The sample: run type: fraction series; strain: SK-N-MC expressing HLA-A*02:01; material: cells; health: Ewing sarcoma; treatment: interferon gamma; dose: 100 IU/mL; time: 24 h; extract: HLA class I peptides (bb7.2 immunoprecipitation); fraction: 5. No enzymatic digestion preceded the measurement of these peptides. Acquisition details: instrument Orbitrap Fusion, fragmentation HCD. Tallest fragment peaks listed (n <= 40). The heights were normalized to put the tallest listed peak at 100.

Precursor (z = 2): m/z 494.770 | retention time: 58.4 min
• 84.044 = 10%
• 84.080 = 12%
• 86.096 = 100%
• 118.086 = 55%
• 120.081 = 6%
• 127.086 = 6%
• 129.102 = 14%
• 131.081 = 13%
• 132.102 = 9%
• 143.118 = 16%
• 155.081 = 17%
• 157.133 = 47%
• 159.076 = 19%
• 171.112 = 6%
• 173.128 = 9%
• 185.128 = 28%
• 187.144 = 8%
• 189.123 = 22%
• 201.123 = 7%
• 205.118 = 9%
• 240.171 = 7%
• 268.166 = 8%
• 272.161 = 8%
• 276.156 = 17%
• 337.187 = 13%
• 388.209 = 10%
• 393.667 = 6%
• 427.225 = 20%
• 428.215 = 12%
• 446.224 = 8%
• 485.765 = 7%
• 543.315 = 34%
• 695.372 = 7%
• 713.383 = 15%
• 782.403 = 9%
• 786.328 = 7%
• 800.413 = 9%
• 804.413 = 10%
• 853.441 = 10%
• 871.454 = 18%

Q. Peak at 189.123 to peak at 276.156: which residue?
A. Gap of 87.033 observed, consistent with residue mass 87.032 for serine (S).

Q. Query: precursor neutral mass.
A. Neutral mass = 2 × (m/z − 1.00728) = 987.525 Da.

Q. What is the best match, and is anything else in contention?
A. ALSSSPGISAV
Chance of being right: 99%

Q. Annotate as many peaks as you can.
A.
immonium L/I: 86.096
y1: 118.086
internal-PG-CO: 127.086
internal-SA-CO: 131.081
internal-PG: 155.081
a2: 157.133
internal-SA: 159.076
y2-H2O: 171.112
internal-LS-CO: 173.128
b2: 185.128
y2: 189.123
internal-LS: 201.123
internal-PGI: 268.166
b3: 272.161
y3: 276.156
b5-H2O: 428.215
b5: 446.224
parent-H2O²⁺: 485.765
y6: 543.315
b8-H2O: 695.372
b8: 713.383
b9-H2O: 782.403
b9: 800.413
y9: 804.413
b10-H2O: 853.441
b10: 871.454